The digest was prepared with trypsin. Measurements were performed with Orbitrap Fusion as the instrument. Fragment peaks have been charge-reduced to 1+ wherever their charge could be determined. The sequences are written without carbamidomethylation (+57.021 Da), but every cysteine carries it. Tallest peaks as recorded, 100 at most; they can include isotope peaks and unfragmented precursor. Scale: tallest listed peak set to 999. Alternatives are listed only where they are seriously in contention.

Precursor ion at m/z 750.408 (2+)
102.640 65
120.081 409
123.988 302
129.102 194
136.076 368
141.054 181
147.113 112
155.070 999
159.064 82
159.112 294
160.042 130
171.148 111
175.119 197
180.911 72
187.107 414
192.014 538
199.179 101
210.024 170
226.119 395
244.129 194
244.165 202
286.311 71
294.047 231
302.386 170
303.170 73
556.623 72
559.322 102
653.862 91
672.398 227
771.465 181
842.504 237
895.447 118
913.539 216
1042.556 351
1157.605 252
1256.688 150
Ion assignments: 175.119 y1, 226.119 b3-H2O, 244.129 b3, 559.322 y5, 672.398 y6, 771.465 y7, 842.504 y8, 913.539 y9, 1157.605 y11, 1256.688 y12
Match: GSVVDEAAVLAALER, confident
Molecular formula: C64H110N18O23 | Calculated monoisotopic mass: 1498.7991 Da | Explained intensity: 27% | Cleavages seen: 8 of 14 | Measured neutral mass: 1498.801 Da | Order not fixed by the main ion series: G1-V3, D5-E6, A11-E14